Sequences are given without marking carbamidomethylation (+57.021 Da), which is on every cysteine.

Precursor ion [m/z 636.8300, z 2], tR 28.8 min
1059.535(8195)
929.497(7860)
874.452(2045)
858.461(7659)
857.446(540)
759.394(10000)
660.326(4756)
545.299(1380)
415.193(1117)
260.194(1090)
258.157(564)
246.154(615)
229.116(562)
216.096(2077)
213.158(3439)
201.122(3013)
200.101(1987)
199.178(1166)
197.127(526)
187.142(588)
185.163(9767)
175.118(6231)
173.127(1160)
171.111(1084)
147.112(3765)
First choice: SGAQAVVDEAVAR [0.99]
Modified residues: none
Monoisotopic mass: 1271.6470 Da
Mass error: -1.2 ppm
Intensity explained: 55%
Backbone bonds with an ion: 8 of 12
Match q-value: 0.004
Ion assignments:
- int AV, 171.111
- y_1, 175.118
- int AQ, 200.101
- b_3, 216.096
- y_2, 246.154
- b_5, 415.193
- y_5, 545.299
- y_6, 660.326
- y_7, 759.394
- y_8, 858.461
- y_9, 929.497

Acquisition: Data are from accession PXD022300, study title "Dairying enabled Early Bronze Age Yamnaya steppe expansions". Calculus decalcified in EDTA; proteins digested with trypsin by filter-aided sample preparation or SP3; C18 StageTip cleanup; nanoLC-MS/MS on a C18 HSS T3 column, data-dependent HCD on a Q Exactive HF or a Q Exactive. Recorded for this sample: organism: Homo sapiens; material: dental calculus (ancient). The enzyme used for digestion was trypsin. For these measurements the instrument was Q Exactive HF.